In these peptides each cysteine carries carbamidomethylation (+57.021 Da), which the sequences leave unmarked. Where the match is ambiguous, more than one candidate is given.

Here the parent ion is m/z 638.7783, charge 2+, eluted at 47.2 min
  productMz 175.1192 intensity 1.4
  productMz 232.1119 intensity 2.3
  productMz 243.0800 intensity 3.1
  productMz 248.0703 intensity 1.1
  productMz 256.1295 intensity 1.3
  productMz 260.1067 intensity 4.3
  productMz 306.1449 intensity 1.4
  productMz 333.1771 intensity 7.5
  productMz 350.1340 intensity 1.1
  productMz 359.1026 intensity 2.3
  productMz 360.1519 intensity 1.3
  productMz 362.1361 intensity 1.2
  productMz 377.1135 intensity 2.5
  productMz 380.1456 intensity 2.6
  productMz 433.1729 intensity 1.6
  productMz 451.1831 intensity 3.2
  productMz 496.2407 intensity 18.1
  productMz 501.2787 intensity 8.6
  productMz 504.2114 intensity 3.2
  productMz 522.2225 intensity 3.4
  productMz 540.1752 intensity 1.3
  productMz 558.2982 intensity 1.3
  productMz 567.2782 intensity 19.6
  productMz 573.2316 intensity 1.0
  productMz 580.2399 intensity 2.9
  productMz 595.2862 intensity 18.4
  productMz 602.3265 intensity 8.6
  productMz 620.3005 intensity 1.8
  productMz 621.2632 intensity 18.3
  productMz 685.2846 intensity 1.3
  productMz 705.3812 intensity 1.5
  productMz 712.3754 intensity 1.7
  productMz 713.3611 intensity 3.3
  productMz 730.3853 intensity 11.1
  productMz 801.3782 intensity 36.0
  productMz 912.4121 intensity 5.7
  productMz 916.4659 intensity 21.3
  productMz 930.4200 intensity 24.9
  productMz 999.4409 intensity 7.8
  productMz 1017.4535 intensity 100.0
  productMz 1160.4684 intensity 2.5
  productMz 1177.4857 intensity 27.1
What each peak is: y(3) +GEK 333.1771, y(4) +Y 496.2407, y(5) +A 567.2782, y(7) +YA 801.3782, y(8) +Q[+0.9840] 930.4200, y(9) +S 1017.4535, y(10) +C 1177.4857, b(2) +VC 260.1067, y(6)-H2O 620.3005, y(8)-H2O 912.4121, y(9)-H2O 999.4409, y(10)-NH3 1160.4684, y(10)-H2O++ 580.2399, a(2) 232.1119, internal CS 248.0703, internal YAA 306.1449, internal YGE 350.1340, internal CSQ[+0.9840]-H2O 359.1026, internal SQ[+0.9840]Y-H2O 362.1361, internal CSQ[+0.9840] 377.1135, internal SQ[+0.9840]Y 380.1456, internal SQ[+0.9840]YA 451.1831, internal CSQ[+0.9840]Y 540.1752
What it could be:
1) VCSQ[+0.9840]YAAYGEK	confident, 99%
Mods: deamidation on Q4; Formula: C55H81N13O20S; Mass error: -1.6 ppm; Intensity explained: 71%; Bond coverage: 7 of 10; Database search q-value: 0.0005; Organism: Homo sapiens; Observed mass: 1275.542 Da; Order not fixed by the main ion series: Y5-A6, G9-K11

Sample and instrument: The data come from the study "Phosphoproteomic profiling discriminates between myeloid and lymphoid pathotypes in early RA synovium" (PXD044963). Source species: Homo sapiens. Sample details: material: synovial tissue biopsy; clinical group: rheumatoid arthritis, myeloid pathotype; treatment: none (treatment-naive); extract: total proteome. Enzyme: trypsin. The mass spectrometer used for acquisition was Q Exactive.